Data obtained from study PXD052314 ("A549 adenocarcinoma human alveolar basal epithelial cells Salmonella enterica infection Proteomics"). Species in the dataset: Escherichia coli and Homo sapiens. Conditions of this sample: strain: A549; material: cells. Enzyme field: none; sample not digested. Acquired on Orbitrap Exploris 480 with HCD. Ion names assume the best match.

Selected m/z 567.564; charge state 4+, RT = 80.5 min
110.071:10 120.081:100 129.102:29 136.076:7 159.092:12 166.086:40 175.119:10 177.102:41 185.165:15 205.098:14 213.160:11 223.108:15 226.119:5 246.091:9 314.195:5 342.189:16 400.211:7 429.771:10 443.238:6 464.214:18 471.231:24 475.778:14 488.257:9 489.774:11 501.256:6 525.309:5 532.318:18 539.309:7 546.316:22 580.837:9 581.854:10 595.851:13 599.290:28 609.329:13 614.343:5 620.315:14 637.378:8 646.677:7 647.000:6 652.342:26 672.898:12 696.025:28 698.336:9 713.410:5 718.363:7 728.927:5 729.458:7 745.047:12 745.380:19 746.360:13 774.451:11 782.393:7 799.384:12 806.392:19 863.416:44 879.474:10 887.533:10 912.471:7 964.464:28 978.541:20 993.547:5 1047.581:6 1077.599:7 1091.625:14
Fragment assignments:
120.081	immonium F
863.416	y8
177.102	a2
166.086	y1
964.464	y9
546.316	b10++
978.541	b9
806.392	y7
464.214	y5
185.165	int(VI-CO)
223.108	y2
620.315	y6
205.098	b2
1091.625	b10
595.851	b11++
159.092	immonium W
213.160	int(VI)
489.774	b9++
879.474	b8
400.211	int(GWR)
501.256	int(TGWR)
Proposed sequence: GFFKKGDVVIVLTGWRPGSGF
Chance of being right: 99%
Mods: none
Chemical formula: C109H163N27O26
Calculated mass: 2266.2263 Da
Explained intensity: 50%
Backbone bonds with an ion: 12 of 20
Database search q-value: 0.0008
Species: Homo sapiens
Measured neutral mass: 2266.227 Da
Order taken from the database: G1-F2, F3-V8, P17-S19